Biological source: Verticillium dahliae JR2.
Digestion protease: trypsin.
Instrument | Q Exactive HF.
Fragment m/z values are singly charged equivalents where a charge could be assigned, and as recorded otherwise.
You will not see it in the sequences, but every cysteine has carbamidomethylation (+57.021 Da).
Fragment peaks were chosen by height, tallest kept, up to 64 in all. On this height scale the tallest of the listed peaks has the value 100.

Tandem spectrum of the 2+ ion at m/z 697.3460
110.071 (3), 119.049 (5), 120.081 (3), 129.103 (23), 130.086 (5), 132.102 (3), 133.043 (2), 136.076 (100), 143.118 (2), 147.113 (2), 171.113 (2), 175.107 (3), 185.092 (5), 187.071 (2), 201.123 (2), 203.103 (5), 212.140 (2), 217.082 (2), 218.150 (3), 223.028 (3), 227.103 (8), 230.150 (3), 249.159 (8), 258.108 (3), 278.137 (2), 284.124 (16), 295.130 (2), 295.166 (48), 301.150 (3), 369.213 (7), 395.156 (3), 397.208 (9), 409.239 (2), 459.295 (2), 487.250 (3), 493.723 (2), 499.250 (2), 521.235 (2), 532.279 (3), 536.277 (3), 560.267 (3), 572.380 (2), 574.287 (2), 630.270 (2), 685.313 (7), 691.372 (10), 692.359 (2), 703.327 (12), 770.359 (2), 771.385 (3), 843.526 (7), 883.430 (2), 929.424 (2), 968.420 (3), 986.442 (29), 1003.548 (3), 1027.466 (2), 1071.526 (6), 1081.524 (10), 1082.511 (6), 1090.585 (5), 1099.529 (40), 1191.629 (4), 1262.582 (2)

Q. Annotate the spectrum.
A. 132.102 y1, 295.166 y2, 691.372 y6, 230.150 b2, 487.250 b4, 574.287 b5, 703.327 b6, 929.424 b8, 986.442 b9, 493.723 b9 2+, 1099.529 b10, 1262.582 b11, 212.140 b2-H2O, 685.313 b6-H2O, 968.420 b9-H2O, 1081.524 b10-H2O, 1082.511 b10-NH3, 1071.526 a10, 143.118 internal-GL-CO, 171.113 internal-GL, 187.071 internal-EG, 217.082 internal-ES, 227.103 internal-EP, 258.108 internal-QE, 284.124 internal-PEG, 397.208 internal-PEGL, 136.076 Y immonium

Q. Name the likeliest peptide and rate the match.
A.
- TKQESEPEGLYL	98%